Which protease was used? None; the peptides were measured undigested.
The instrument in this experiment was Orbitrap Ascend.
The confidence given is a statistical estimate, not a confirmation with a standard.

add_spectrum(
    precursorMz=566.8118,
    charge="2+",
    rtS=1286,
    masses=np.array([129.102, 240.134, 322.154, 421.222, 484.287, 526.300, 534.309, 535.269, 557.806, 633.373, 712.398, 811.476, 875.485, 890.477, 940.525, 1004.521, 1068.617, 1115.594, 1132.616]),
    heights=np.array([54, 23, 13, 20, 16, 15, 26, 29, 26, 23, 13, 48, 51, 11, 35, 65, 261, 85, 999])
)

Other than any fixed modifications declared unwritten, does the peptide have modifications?
Yes. Modification list: oxidation on M9.

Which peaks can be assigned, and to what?
322.154 -> y2, 421.222 -> y3, 534.309 -> y4, 633.373 -> y5, 875.485 -> y7, 1004.521 -> y8, 712.398 -> b6, 811.476 -> b7, 484.287 -> b8²⁺, 940.525 -> y8-CH4SO, 240.134 -> b2-H2O, 557.806 -> parent-H2O²⁺, 1132.616 -> parent

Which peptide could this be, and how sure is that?
KENQVIVRM[Oxidation], confident

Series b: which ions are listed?
b6, b7 and b8.

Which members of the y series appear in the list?
y2, y3, y4, y5, y7 and y8.

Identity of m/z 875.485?
You are looking at y7 at m/z 875.485, which corresponds to the last 7 residues (NQVIVRM), charge 1+.